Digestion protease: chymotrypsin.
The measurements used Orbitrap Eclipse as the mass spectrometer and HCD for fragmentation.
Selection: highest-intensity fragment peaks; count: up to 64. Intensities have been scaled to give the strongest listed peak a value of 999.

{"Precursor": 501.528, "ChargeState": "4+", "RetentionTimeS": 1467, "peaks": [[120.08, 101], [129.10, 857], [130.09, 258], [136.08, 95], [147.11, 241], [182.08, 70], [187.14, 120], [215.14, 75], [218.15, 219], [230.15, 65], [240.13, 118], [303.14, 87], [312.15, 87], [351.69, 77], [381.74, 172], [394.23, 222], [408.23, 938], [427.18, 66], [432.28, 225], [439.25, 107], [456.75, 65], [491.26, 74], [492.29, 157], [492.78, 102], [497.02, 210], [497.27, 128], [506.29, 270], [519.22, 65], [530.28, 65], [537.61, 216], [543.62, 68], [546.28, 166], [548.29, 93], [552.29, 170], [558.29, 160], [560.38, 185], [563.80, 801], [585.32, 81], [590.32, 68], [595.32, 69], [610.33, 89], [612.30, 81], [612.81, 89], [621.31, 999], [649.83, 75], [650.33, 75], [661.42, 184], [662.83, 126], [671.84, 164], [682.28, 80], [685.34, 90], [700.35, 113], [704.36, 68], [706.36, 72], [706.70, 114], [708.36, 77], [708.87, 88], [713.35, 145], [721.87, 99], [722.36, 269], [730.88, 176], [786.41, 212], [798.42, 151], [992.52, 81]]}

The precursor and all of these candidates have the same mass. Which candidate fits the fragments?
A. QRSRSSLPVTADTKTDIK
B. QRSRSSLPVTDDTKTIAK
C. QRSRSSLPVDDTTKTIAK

It's C: QRSRSSLPVDDTTKTIAK. The number of matched b and y ions is 7 for A, 14 for B and 18 for C.

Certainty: almost certain, 99%
Explained peaks: 621.31 b11++; 408.23 b7++; 129.10 y1-H2O+; 563.80 b10++; 506.29 b9++; 722.36 b13++; 130.09 y1-NH3+; 147.11 y1+; 432.28 y4+; 218.15 y2+; 786.41 b14++; 497.02 precursor-H2O++++; 560.38 y5+; 661.42 y6+; 381.74 y7++; 671.84 b12++; 558.29 b15+++; 798.42 b7-NH3+; 713.35 b13-H2O++; 497.27 precursor-NH3++++; 662.83 b12-H2O++; 187.14 int(TI-CO); 439.25 y8++; 685.34 b6-NH3+; 312.15 int(PVD); 992.52 y9+; 351.69 b6++; 215.14 int(TI); 427.18 int(PVDD); 456.75 b8++; 230.15 int(TK)